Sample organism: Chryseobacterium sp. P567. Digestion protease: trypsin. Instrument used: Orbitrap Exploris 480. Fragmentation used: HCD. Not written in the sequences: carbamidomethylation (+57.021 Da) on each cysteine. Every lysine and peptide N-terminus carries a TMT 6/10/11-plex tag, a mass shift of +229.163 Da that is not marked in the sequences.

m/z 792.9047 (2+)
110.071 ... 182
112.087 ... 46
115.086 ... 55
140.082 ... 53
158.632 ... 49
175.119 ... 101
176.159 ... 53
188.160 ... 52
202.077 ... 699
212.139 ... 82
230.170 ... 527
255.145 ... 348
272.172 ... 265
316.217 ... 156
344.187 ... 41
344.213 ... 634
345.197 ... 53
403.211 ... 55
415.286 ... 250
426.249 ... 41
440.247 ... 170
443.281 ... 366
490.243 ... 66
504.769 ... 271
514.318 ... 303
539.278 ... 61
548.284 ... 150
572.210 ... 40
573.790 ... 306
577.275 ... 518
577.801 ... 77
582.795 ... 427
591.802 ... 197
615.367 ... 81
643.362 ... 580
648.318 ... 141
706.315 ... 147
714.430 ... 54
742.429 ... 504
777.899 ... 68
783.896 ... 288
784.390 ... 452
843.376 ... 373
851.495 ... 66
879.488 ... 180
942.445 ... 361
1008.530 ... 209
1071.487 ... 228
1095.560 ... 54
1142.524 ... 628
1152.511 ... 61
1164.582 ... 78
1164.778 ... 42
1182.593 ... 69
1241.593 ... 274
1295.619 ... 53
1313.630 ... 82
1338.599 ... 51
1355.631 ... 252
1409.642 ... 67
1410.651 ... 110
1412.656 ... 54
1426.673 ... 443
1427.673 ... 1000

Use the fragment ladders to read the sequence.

Precursor (2+) at m/z 792.9047: neutral mass 1583.795 Da.

With water plus a proton (19.018) as the starting point, the y ladder from the C-terminus reads:
y1 175.119: +156.101 = R
y2 272.172: +97.053 = P
y3 403.211: +131.039 = M
y4 490.243: +87.032 = S
y5 577.275: +87.032 = S
y6 706.315: +129.040 = E
y7 843.376: +137.061 = H
y8 942.445: +99.069 = V
y9 1071.487: +129.042 = E
y10 1142.524: +71.037 = A
y11 1241.593: +99.069 = V
Between the last y ion and the whole peptide (MH+): 343.21 = N with the terminal +229.16

b ladder as read from the N-terminus, with a proton (1.007) as the base:
b1 344.213: +343.206 = N with the terminal +229.16
b2 443.281: +99.068 = V
b3 514.318: +71.037 = A
b4 643.362: +129.044 = E
b5 742.429: +99.067 = V
b6 879.488: +137.059 = H
b7 1008.530: +129.042 = E
b8 1095.560: +87.030 = S
b9 1182.593: +87.033 = S
b10 1313.630: +131.037 = M
(MH+ - H2O) less the final b ion: 253.16 = perhaps P + R (order unknown)

For the matched peptide, NVAEVHESSMPR, the calculated mass is 1583.793 Da.

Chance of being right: 99%
What each peak is: immonium H 110.071; immonium R-NH3 112.087; y1 175.119; whole tag 230.170; y2-NH3 255.145; y2 272.172; a1 316.217; b1 344.213; y3 403.211; a2 415.286; b6²⁺ 440.247; b2 443.281; y4 490.243; b7²⁺ 504.769; b3 514.318; b8-H2O²⁺ 539.278; b8²⁺ 548.284; y5 577.275; b9-H2O²⁺ 582.795; b9²⁺ 591.802; a4 615.367; b4 643.362; b10-H2O²⁺ 648.318; y6 706.315; a5 714.430; b5 742.429; precursor-H2O²⁺ 783.896; precursor-NH3²⁺ 784.390; y7 843.376; a6 851.495; b6 879.488; y8 942.445; b7 1008.530; y9 1071.487; b8 1095.560; y10 1142.524; b9-H2O 1164.582; b9 1182.593; y11 1241.593; b10-H2O 1295.619; b10 1313.630